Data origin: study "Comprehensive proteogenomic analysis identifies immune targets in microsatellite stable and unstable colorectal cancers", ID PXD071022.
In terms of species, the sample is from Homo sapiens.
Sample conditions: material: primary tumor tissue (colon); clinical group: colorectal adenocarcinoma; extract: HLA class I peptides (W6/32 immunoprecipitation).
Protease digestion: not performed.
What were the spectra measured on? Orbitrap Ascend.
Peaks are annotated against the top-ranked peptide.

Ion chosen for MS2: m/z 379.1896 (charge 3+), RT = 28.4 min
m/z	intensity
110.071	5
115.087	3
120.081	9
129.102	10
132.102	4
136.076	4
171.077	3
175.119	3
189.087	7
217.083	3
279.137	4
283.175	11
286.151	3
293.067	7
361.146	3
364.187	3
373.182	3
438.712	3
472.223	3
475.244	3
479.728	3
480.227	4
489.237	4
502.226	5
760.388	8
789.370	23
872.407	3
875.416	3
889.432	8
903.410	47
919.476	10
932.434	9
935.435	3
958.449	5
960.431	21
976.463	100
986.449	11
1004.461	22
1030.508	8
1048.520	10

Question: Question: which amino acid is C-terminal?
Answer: L/I, that is, leucine or isoleucine.

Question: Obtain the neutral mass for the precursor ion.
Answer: It comes to 1134.547 Da, via (m/z − 1.00728) × 3.

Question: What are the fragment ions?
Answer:
- 132.102: y1
- 189.087: a2
- 217.083: b2
- 373.182: b3
- 502.226: b4
- 789.370: b6
- 875.416: a7
- 903.410: b7
- 919.476: y7
- 976.463: a8
- 986.449: b8-H2O
- 1004.461: b8
- 1030.508: y8-H2O
- 1048.520: y8

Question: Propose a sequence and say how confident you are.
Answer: SEREMRNTL, probability 0.99

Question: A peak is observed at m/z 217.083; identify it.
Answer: The identity of the m/z 217.083 peak is b2: the first 2 residues (SE), charge 1+.